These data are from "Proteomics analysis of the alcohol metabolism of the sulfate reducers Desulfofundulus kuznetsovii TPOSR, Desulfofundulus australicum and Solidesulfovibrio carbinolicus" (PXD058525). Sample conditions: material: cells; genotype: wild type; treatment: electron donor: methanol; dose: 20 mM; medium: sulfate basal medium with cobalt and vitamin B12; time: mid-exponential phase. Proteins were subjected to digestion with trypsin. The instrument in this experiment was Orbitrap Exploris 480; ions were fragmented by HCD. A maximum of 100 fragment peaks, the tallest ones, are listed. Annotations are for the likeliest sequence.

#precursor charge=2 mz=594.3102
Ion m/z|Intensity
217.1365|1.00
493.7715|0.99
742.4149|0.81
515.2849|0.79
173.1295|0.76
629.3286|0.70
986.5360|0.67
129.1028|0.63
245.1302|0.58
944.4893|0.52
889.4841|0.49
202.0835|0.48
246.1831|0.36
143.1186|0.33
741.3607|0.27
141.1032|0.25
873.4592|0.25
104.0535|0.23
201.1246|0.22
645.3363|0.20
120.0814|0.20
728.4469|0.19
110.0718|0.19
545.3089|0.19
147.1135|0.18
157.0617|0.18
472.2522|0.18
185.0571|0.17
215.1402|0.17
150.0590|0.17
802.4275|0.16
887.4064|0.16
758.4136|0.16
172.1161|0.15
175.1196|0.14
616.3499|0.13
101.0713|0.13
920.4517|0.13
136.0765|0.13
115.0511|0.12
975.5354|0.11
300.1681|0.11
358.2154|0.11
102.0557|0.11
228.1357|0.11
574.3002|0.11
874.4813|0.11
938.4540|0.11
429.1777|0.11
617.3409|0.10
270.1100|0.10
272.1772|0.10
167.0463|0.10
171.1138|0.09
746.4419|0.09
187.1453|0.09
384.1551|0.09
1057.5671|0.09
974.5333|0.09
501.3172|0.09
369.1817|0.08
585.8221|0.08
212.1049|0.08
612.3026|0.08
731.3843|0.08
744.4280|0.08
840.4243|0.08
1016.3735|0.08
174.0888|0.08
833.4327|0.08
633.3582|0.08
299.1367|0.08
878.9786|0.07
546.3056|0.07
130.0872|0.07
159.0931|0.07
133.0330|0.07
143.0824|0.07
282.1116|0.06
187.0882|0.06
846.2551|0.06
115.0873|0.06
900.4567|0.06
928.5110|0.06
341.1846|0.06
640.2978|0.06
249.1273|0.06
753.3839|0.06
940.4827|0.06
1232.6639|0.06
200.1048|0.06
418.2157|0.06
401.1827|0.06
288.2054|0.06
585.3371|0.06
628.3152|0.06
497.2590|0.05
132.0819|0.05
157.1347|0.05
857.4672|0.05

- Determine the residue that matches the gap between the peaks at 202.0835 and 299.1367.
  Subtraction gives 97.0532, which matches the residue mass of proline (P) (97.0528).

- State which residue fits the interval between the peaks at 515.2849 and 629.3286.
  For a gap of 114.0437, the match is asparagine (N), with residue mass 114.0429.

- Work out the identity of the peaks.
  147.1135: y1
246.1831: y2
515.2849: y5
629.3286: y6
742.4149: y7
889.4841: y8
986.5360: y9
493.7715: y9++
202.0835: b2
299.1367: b3
129.1028: y1-H2O
130.0872: y1-NH3
612.3026: y6-NH3
185.0571: b2-NH3
282.1116: b3-NH3
429.1777: b4-NH3
174.0888: a2
270.1100: internal PGD
358.2154: internal PFI
369.1817: internal PGDV
384.1551: internal NPGD
120.0814: imm. F

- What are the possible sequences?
  SNPFINPGDVK (prob. 99%)

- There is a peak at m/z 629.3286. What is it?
  m/z 629.3286 is y6: the last 6 residues (NPGDVK), charge 1+.

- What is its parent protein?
  FAD-binding oxidoreductase (C3Y92_05360, A0A4P6HLB4, Solidesulfovibrio carbinolicus), residues 50 to 60.

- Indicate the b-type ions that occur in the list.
  b2 and b3.